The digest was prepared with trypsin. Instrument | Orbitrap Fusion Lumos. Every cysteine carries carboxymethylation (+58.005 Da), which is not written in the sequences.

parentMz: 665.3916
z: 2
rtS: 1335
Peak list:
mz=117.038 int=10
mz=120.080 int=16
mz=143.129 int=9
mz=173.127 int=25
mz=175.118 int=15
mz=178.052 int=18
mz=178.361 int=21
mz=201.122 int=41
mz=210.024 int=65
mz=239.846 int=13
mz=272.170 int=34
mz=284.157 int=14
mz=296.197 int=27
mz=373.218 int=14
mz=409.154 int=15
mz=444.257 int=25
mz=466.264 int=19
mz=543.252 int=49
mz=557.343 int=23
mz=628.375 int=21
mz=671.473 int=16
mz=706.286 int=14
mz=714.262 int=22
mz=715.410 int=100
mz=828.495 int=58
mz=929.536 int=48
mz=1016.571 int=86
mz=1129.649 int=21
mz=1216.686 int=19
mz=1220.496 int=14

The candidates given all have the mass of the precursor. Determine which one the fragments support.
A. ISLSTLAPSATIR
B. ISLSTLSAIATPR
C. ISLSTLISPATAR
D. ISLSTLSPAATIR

B, i.e. ISLSTLSAIATPR. Matches (b and y ions) = 8 for A, 13 for B, 8 for C and 9 for D.

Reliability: 99%
Annotation:
715.410	y7
1016.571	y10
828.495	y8
929.536	y9
201.122	b2
272.170	y2
296.197	b3-H2O
173.127	a2
444.257	y4
557.343	y5
1129.649	y11
628.375	y6
1216.686	y12
175.118	y1
373.218	y3